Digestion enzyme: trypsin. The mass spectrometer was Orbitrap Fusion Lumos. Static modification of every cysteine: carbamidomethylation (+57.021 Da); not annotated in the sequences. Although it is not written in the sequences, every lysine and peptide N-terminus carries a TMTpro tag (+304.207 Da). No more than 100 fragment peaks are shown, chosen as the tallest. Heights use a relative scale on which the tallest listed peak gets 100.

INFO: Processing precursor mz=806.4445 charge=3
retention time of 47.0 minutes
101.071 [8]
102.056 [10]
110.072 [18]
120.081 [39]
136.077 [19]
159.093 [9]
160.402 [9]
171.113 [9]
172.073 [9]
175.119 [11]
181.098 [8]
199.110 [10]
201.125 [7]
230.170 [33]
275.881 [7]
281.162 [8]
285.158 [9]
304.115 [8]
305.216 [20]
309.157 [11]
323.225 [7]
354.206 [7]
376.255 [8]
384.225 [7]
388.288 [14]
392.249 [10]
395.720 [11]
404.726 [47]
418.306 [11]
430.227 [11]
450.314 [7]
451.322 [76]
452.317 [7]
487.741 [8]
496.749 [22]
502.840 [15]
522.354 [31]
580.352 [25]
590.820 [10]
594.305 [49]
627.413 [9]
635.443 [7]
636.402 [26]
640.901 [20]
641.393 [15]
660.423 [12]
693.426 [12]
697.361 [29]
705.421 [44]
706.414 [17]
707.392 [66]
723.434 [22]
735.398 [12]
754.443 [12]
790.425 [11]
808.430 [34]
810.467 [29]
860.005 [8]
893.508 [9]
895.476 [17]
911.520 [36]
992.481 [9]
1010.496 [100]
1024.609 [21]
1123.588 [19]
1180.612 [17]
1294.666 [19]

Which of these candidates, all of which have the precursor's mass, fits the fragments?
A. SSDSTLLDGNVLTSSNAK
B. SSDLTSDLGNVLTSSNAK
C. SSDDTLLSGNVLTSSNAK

(B)

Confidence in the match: 99%
Matched peaks:
171.113	internal LG
172.073	internal GN
285.158	internal LGN
304.115	internal TSD
305.216	tag ion
384.225	internal LGNV
392.249	b1
451.322	y1
522.354	y2
594.305	b3
636.402	y3
705.421	y4-H2O
706.414	y4-NH3
707.392	b4
723.434	y4
790.425	b5-H2O
808.430	b5
810.467	y5
893.508	y6-H2O
895.476	b6
911.520	y6
992.481	b7-H2O
1010.496	b7
1024.609	y7
1123.588	b8
1180.612	b9
1294.666	b10